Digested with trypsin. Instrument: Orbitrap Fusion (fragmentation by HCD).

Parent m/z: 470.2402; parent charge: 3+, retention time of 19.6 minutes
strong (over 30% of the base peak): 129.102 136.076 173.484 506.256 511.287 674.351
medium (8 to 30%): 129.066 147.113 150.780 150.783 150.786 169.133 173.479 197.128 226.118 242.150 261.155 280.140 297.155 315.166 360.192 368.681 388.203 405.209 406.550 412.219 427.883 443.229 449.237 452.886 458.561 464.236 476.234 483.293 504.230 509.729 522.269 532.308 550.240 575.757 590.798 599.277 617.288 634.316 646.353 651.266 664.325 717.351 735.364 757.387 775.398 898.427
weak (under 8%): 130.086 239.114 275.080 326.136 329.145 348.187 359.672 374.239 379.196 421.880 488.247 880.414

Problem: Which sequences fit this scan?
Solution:
1. KGEPVYTQTGSNK (0.99)

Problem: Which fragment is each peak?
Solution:
129.10  y1-H2O
130.09  y1-NH3
136.08  imm. Y
147.11  y1
169.13  int. PV-CO
197.13  int. PV
261.16  y2
297.16  b3-H2O
315.17  b3
348.19  y3
359.67  y7-NH3++
360.19  int. PVY
379.20  b7-H2O++
388.20  b7++
405.21  y4
412.22  b4
443.23  b8-H2O++
464.24  p-H2O+++
483.29  a5
488.25  y5-H2O
506.26  y5
511.29  b5
617.29  y6-NH3
634.32  y6
674.35  b6
717.35  y7-H2O
735.36  y7
757.39  b7-H2O
775.40  b7
880.41  y8-H2O
898.43  y8
Looks chimeric with: GATHHM(+15.99)INGTNLK, 3+, precursor 470.57. Ions: b2 129.07, y3 374.24, b5 504.23, y5 532.31, y6 646.35, b6 651.27